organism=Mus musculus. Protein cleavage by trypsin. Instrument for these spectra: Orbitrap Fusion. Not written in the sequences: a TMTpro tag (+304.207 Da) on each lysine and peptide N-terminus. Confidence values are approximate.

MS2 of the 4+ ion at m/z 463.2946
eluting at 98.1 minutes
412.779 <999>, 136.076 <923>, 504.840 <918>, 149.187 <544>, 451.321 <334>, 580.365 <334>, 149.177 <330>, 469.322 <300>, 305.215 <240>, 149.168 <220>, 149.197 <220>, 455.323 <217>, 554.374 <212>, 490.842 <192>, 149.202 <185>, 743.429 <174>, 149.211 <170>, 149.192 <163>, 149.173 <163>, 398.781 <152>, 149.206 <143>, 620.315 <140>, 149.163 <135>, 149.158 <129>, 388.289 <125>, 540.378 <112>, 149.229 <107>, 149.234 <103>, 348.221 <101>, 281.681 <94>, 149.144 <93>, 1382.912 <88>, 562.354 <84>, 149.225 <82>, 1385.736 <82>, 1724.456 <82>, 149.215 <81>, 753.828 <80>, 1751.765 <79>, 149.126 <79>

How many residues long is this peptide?
It has 8 residues.

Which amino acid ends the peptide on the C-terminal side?
The residue is lysine (K).

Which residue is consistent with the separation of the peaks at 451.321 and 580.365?
The interval measures 129.044 and matches glutamate (E), residue mass 129.043.

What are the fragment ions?
451.321 = y1 +K, 580.365 = y2 +E, 743.429 = y3 +Y, 412.779 = b2^2 +SK, 469.322 = b3^2 +I, 504.840 = b4^2 +A, 554.374 = b5^2 +V, 562.354 = y2-H2O, 281.681 = y2-H2O^2, 136.076 = imm. Y, 305.215 = intact tag

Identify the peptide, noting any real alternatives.
SKIAVYEK (firm, 99%)

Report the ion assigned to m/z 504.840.
The peak at m/z 504.840 belongs to b4^2, i.e. the first 4 residues (SKIA), charge 2+.

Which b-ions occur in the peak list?
b2, b3, b4 and b5.

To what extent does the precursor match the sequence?
-0.1 ppm, based on a calculated m/z of 463.2946.